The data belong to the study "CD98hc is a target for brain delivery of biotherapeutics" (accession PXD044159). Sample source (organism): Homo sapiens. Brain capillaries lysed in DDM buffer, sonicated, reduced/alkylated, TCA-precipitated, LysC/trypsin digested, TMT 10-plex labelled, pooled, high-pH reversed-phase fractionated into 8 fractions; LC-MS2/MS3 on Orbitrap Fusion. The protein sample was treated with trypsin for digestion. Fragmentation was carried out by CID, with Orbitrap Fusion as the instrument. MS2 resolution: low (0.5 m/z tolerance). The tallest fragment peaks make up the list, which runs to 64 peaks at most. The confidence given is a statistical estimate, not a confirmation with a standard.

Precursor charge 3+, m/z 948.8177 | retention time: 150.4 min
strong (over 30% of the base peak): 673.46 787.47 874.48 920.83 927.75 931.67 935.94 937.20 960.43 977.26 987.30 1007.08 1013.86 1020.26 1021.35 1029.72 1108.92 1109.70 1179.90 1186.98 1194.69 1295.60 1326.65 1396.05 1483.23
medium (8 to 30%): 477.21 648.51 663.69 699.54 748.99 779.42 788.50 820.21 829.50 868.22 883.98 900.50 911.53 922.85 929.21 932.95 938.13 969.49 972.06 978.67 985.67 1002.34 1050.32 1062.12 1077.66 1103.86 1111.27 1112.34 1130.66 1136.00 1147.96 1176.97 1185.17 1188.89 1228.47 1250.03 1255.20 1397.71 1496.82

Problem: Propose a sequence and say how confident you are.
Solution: [+229.1629]-SFPNAYNTAMAVC[+57.0215]NSISNPVTK[+229.1629]
Est. probability: 99%

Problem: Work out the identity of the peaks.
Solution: 477.21: y2 | 673.46: y4 | 699.54: b11^2 | 748.99: b12^2 | 787.47: y5 | 788.50: y5 13C | 874.48: y6 | 911.53: y15^2 | 969.49: y7-H2O | 1029.72: b17^2 | 1050.32: y17^2 | 1077.66: b18-H2O^2 | 1326.65: b10 | 1397.71: b11 | 1496.82: b12

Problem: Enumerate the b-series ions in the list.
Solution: b10, b11, b12 and b17.

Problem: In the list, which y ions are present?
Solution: y2, y4, y5, y6, y15 and y17.